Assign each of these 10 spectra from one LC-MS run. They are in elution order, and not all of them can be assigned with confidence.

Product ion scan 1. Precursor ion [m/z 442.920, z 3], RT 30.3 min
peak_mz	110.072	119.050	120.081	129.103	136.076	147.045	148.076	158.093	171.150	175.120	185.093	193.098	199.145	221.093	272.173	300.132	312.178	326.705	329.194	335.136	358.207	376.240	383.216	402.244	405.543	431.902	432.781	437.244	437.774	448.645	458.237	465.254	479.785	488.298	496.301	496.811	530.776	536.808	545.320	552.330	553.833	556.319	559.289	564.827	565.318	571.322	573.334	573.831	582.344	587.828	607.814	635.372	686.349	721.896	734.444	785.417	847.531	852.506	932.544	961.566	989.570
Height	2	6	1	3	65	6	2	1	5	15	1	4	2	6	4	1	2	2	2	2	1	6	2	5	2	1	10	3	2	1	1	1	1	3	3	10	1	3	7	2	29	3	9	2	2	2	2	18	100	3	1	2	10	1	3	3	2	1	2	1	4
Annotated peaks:
  175.120 y1
  312.178 y2
  383.216 y3
  496.301 y4
  326.705 y5^2+
  376.240 y6^2+
  432.781 y7^2+
  496.811 y8^2+
  553.833 y9^2+
  582.344 y10^2+
  221.093 b2
  335.136 b3
  158.093 y1-17
  635.372 y5-17
  734.444 y6-17
  847.531 y7-17
  488.298 y8-17^2+
  545.320 y9-17^2+
  573.831 y10-17^2+
  193.098 a2
  437.244 precursor-17^3+
  300.132 internal-GNQ
  110.072 immonium H
  136.076 immonium Y
Proposed peptide: YGNQLVRLAHR (confidence 99%)
Matched intensity: 75% | Backbone bonds with an ion: 10 of 10 | Protein match: DNA replication licensing factor MCM7 (MCM7, P33993) | Taxon: Homo sapiens

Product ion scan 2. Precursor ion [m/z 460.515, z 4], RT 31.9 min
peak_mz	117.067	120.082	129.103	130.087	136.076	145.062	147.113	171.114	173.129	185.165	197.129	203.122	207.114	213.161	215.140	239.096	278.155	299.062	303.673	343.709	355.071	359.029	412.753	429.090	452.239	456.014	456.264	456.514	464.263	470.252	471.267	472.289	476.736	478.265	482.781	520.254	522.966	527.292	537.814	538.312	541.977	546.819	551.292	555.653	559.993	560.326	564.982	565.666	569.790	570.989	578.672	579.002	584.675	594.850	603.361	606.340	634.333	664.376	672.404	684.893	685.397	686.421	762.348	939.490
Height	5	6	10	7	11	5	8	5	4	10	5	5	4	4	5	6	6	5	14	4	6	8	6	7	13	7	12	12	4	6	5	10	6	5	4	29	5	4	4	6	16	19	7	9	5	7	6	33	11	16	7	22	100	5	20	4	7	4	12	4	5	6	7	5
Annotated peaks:
  147.113 y1
  546.819 y9^2+
  603.361 y10^2+
  684.893 y11^2+
  565.666 y14^3+
  584.675 y15^3+
  145.062 b2
  471.267 b5
  634.333 b6
  478.265 b13^3+
  527.292 b14^3+
  564.982 b15^3+
  129.103 y1-18
  130.087 y1-17
  537.814 y9-18^2+
  538.312 y9-17^2+
  594.850 y10-17^2+
  117.067 a2
  606.340 a6
  456.014 precursor-18^4+
  120.082 immonium F
  136.076 immonium Y
  456.264 precursor-18^4+ iso1
  456.514 precursor-18^4+ iso2
  685.397 y11^2+ iso1
Proposed peptide: SGGRLYLQTRGSRFIK (confidence 99%)
Matched intensity: 50% | Backbone bonds with an ion: 8 of 15 | Protein match: DNA replication licensing factor MCM7 (MCM7, P33993) | Taxon: Homo sapiens

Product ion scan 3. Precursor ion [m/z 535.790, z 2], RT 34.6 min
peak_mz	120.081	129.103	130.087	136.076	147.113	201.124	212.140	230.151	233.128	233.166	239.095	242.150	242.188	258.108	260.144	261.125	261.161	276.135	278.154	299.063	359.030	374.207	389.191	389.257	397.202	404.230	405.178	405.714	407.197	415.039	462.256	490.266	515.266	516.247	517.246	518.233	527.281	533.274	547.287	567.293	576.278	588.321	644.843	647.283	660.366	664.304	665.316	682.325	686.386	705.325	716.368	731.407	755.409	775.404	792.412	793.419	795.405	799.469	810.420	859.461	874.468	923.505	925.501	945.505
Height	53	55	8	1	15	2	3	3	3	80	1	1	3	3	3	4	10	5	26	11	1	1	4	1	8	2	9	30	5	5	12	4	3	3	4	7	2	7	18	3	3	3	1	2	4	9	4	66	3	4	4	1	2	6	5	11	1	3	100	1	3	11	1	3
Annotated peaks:
  147.113 y1
  278.154 y2
  407.197 y3
  682.325 y5
  810.420 y6
  405.714 y6^2+
  923.505 y7
  462.256 y7^2+
  261.161 b2
  389.257 b3
  129.103 y1-18
  130.087 y1-17
  260.144 y2-18
  261.125 y2-17
  389.191 y3-18
  517.246 y4-18
  518.233 y4-17
  792.412 y6-18
  397.202 y6-17^2+
  233.166 a2
  527.281 precursor-17^2+
  242.188 internal-IK
  258.108 internal-QE
  276.135 internal-FQ
  404.230 internal-KFQ
  405.178 internal-FQE
  533.274 internal-KFQE
  120.081 immonium F
Proposed peptide: FIKFQEMK (confidence 99%)
Matched intensity: 80% | Backbone bonds with an ion: 6 of 7 | Protein match: DNA replication licensing factor MCM7 (MCM7, P33993) | Taxon: Homo sapiens

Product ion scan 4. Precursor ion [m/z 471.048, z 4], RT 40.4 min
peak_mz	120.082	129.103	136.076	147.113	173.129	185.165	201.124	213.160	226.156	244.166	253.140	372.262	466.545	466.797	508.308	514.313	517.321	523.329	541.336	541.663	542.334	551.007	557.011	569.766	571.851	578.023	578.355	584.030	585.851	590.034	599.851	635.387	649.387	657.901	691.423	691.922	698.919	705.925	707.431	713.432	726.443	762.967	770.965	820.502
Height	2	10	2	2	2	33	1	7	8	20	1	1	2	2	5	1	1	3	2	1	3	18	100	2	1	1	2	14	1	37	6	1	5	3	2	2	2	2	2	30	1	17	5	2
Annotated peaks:
  147.113 y1
  244.166 y2
  372.262 y3
  571.851 y10^2+
  523.329 y14^3+
  557.011 y15^3+
  590.034 y16^3+
  213.160 b2
  705.925 b13^2+
  129.103 y1-18
  226.156 y2-18
  726.443 y13-17^2+
  185.165 a2
  466.545 precursor-18^4+
  173.129 internal-VT-28
  201.124 internal-VT
  466.797 precursor-18^4+ iso1
Proposed peptide: LVTVRGIVTRVSEVKPK (confidence 99%)
Matched intensity: 64% | Backbone bonds with an ion: 8 of 16 | Protein match: DNA replication licensing factor MCM7 (MCM7, P33993) | Taxon: Homo sapiens

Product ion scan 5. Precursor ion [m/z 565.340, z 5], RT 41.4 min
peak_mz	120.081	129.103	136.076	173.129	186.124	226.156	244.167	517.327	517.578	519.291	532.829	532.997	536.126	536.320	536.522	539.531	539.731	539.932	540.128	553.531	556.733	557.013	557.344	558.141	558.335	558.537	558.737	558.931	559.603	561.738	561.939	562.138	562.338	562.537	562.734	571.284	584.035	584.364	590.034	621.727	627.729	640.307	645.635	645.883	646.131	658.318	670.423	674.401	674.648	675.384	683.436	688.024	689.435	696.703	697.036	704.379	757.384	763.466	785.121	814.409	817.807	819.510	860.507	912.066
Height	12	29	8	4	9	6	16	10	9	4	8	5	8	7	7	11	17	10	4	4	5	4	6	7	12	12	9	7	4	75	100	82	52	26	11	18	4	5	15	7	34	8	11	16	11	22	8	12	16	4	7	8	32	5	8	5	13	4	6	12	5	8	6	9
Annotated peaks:
  244.167 y2
  557.013 y15^3+
  590.034 y16^3+
  627.729 y17^3+
  670.423 y18^3+
  689.435 y19^3+
  539.531 y25^5+
  571.284 b5
  658.318 b6
  757.384 b7
  814.409 b8
  817.807 b23^3+
  860.507 b24^3+
  129.103 y1-18
  226.156 y2-18
  640.307 b6-18
  519.291 b10-18^2+
  561.738 precursor-18^5+
  561.939 precursor-17^5+
  186.124 internal-GK
  539.731 y25^5+ iso1
  539.932 y25^5+ iso2
  540.128 y25^5+ iso3
  557.344 y15^3+ iso1
  562.138 precursor-17^5+ iso1
  562.338 precursor-17^5+ iso2
  562.537 precursor-17^5+ iso3
Proposed peptide: EVRADSVGKLVTVRGIVTRVSEVKPK (confidence 90%)
Matched intensity: 68% | Backbone bonds with an ion: 10 of 25 | Protein match: DNA replication licensing factor MCM7 (MCM7, P33993) | Taxon: Homo sapiens

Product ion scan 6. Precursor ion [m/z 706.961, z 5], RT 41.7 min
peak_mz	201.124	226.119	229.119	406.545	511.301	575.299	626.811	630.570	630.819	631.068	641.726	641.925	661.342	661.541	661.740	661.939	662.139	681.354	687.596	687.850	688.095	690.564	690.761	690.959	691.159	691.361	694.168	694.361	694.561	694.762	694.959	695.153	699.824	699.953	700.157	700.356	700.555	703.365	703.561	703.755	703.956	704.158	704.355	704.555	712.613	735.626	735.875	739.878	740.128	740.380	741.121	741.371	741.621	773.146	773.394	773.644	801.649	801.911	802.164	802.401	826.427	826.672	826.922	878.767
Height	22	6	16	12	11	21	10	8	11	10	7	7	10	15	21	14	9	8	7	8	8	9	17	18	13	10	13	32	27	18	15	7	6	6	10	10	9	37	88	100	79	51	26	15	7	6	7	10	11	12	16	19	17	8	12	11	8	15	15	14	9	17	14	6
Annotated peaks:
  575.299 y5
  406.545 y10^3+
  878.767 y21^3+
  229.119 b2
  511.301 y5-64
  201.124 a2
  703.365 precursor-18^5+
  703.561 precursor-17^5+
Proposed peptide: EVVNKDVLDVYIEHRLMMEQRSRDPGM(+15.99)VR (confidence 55%)

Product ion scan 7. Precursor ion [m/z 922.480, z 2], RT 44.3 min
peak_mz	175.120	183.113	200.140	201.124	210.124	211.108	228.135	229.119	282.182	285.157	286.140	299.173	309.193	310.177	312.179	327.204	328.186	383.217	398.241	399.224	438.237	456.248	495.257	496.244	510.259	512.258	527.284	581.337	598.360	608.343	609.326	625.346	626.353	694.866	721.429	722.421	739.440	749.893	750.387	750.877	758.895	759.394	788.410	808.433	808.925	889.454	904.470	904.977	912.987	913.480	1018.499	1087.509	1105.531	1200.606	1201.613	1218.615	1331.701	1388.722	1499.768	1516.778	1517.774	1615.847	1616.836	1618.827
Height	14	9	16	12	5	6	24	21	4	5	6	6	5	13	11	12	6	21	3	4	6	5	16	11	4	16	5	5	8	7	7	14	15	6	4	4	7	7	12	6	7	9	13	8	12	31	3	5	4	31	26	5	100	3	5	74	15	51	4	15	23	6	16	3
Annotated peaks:
  175.120 y1
  312.179 y2
  383.217 y3
  512.258 y4
  625.346 y5
  788.410 y6
  889.454 y7
  1018.499 y8
  1105.531 y9
  1218.615 y10
  1331.701 y11
  1388.722 y12
  694.866 y12^2+
  1517.774 y13
  759.394 y13^2+
  1616.836 y14
  808.925 y14^2+
  228.135 b2
  327.204 b3
  456.248 b4
  626.353 b6
  739.440 b7
  1200.606 y10-18
  1499.768 y13-18
  750.387 y13-18^2+
  750.877 y13-17^2+
  210.124 b2-18
  211.108 b2-17
  309.193 b3-18
  310.177 b3-17
  438.237 b4-18
  495.257 b5-18
  496.244 b5-17
  608.343 b6-18
  609.326 b6-17
  721.429 b7-18
  1201.613 b11-18
  200.140 a2
  598.360 a6
  913.480 precursor-18^2+
  183.113 internal-LS-18
  201.124 internal-LS
  229.119 internal-VQ(+0.98)
  286.140 internal-VQ(+0.98)G
  328.186 internal-VVQ(+0.98)
  399.224 internal-VQ(+0.98)GL
Proposed peptide: QVVQ(+0.98)GLLSETYLEAHR (confidence 85%) / Q(+0.98)VVQGLLSETYLEAHR (confidence 10%)
Positional isomers that this scan does not fully resolve.
Matched intensity: 88% | Backbone bonds with an ion: 14 of 15 | Protein match: DNA replication licensing factor MCM7 (MCM7, P33993) | Taxon: Homo sapiens

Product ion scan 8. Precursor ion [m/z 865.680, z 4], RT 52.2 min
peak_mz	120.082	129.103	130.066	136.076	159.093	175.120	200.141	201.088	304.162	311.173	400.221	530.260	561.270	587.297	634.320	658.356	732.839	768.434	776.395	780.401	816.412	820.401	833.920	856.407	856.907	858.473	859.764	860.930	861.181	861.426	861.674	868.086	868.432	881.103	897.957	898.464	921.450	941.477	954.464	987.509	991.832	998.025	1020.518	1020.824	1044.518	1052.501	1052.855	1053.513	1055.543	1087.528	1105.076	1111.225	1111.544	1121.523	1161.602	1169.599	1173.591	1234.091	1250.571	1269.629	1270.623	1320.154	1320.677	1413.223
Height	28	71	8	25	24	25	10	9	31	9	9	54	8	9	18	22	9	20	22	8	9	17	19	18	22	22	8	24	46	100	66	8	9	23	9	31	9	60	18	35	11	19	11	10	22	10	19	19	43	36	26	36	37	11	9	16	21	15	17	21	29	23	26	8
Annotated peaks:
  175.120 y1
  304.162 y2
  530.260 y4
  658.356 y5
  858.473 y7
  987.509 y8
  1173.591 y9
  587.297 y9^2+
  776.395 y12^2+
  833.920 y13^2+
  897.957 y14^2+
  941.477 y15^2+
  998.025 y16^2+
  1055.543 y17^2+
  1105.076 y18^2+
  1169.599 y19^2+
  1269.629 y21^2+
  1320.154 y22^2+
  200.141 b2
  400.221 b4
  634.320 b6
  820.401 b7
  921.450 b8
  1121.523 b10
  561.270 b10^2+
  1250.571 b11
  732.839 b13^2+
  954.464 b17^2+
  1052.501 b27^3+
  311.173 b3-18
  860.930 precursor-18^4+
  861.181 precursor-17^4+
  201.088 internal-AE
  120.082 immonium F
  159.093 immonium W
  861.426 precursor-17^4+ iso1
  861.674 precursor-17^4+ iso2
  898.464 y14^2+ iso1
Proposed peptide: KAEASFWTAEEVDLSKDIQHWESLKPEER with an M+1 precursor (confidence 90%)
Matched intensity: 65% | Backbone bonds with an ion: 20 of 28 | Protein match: Ribonucleoside-diphosphate reductase subunit M2 (RRM2, P31350) | Taxon: Homo sapiens

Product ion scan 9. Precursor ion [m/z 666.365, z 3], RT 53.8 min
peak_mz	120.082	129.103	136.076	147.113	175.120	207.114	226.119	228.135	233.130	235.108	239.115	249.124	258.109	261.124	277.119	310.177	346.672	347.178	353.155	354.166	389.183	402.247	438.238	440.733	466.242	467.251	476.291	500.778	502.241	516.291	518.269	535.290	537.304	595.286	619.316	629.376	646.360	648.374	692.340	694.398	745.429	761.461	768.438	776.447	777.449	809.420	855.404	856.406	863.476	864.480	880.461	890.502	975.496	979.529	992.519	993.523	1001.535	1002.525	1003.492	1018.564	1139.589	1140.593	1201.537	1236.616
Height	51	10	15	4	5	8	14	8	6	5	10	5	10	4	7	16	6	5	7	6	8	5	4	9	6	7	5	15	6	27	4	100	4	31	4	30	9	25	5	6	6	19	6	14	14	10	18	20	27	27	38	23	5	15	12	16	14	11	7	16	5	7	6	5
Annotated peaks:
  147.113 y1
  310.177 y2
  438.238 y3
  535.290 y4
  648.374 y5
  761.461 y6
  890.502 y7
  1018.564 y8
  235.108 b2
  476.291 b4
  694.398 b6
  809.420 b7
  880.461 b8
  440.733 b8^2+
  979.529 b9
  129.103 y1-18
  518.269 y4-17
  1001.535 y8-17
  500.778 y8-18^2+
  207.114 a2
  226.119 internal-PQ
  228.135 internal-VQ
  258.109 internal-QE
  389.183 internal-PQY
  120.082 immonium F
  136.076 immonium Y
Proposed peptide: YAKLFADAVQELLPQYK (confidence 99%)
Matched intensity: 53% | Backbone bonds with an ion: 13 of 16 | Protein match: DNA replication licensing factor MCM7 (MCM7, P33993) | Taxon: Homo sapiens

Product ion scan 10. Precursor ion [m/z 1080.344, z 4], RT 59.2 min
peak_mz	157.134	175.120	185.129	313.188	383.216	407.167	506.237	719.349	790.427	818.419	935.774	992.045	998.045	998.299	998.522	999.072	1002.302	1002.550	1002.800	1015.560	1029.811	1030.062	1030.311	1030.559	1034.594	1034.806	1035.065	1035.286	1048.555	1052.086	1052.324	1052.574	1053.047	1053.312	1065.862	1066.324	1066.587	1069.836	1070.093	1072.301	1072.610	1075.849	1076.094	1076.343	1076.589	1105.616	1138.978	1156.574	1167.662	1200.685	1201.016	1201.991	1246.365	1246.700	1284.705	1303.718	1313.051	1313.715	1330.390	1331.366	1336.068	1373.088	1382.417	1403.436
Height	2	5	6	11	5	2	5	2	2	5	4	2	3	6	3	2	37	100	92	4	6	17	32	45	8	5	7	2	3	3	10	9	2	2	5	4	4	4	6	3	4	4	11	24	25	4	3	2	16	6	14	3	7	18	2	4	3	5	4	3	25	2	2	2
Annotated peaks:
  175.120 y1
  383.216 y3
  1105.616 y29^3+
  1167.662 y31^3+
  1200.685 y32^3+
  1246.365 y33^3+
  1284.705 y34^3+
  1303.718 y35^3+
  1336.068 y36^3+
  1002.302 y36^4+
  185.129 b2
  313.188 b3
  719.349 b7
  818.419 b8
  999.072 b19-18^2+
  157.134 a2
  790.427 a8
  1075.849 precursor-18^4+
  1076.094 precursor-17^4+
  1002.550 y36^4+ iso1
  1002.800 y36^4+ iso2
  1076.343 precursor-17^4+ iso1
  1076.589 precursor-17^4+ iso2
  1201.016 y32^3+ iso1
  1246.700 y33^3+ iso1
Proposed peptide: IAQPGDHVSVTGIFLPILRTGFRQVVQGLLSETYLEAHR (confidence 90%)
Matched intensity: 64% | Backbone bonds with an ion: 10 of 38 | Protein match: DNA replication licensing factor MCM7 (MCM7, P33993) | Taxon: Homo sapiens

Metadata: Species: Homo sapiens. The proteins underwent trypsin digestion. Fragmentation: HCD.